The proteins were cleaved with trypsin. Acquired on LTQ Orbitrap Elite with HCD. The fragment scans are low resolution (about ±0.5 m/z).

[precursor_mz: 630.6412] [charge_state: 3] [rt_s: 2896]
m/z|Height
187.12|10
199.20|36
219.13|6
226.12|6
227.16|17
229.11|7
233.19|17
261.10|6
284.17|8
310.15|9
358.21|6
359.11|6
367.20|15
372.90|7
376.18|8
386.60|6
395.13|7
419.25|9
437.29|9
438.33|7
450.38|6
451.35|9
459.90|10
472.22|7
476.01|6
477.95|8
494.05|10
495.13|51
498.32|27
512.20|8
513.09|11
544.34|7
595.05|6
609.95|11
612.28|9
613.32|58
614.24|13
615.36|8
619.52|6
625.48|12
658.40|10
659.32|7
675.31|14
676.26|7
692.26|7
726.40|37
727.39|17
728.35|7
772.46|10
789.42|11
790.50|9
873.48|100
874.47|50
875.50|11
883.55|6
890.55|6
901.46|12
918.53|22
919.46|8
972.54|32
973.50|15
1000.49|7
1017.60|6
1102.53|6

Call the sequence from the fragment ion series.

Precursor record: m/z 630.6412 | charge 3+ | neutral mass 1888.902 Da.

Series: y; read from: C-terminus; start: water plus a proton (19.018):
y2 310.15: +291.13 = possibly K/Q + Y (order not shown)
y3 367.20: +57.05 = G
y4 498.32: +131.12 = M
y5 613.32: +115.00 = D
y6 726.40: +113.08 = L/I
y7 873.48: +147.08 = F
y8 972.54: +99.06 = V
MH+ exceeds the last y ion by 917.37, corresponding to a gap, not read here

Series: b; read from: N-terminus; start: a proton (1.007):
b2 227.16: +226.15 = possibly E + P, or L/I + L/I (order not shown)
b3 284.17: +57.01 = G
b(n) 675.31: +391.14 = a gap, not read here
b(n) 789.42: +114.11 = N
b(n) 918.53: +129.11 = E
b(n) 1017.60: +99.07 = V

Partial sequence: [226.15]G[391.14]NEVFLDMG[291.13]. I and L are not distinguished.

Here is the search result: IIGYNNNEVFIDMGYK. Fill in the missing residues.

Gap 226.15 -> II (226.168)
Gap 391.14 -> YNN (391.149)
Gap 291.13 -> YK (291.158)
Whole peptide: calculated 1888.903 Da, measured 1888.902.

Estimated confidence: 99%
Peaks accounted for:
310.15 y2
367.20 y3
498.32 y4
613.32 y5
726.40 y6
873.48 y7
437.29 y7(2+)
972.54 y8
227.16 b2
284.17 b3
675.31 b6
789.42 b7
918.53 b8
459.90 b8(2+)
1017.60 b9
544.34 b5-NH3
658.40 b6-NH3
772.46 b7-NH3
901.46 b8-NH3
1000.49 b9-NH3
199.20 a2
614.24 y5 13C
676.26 b6 13C
727.39 y6 13C
874.47 y7 13C
919.46 b8 13C
973.50 y8 13C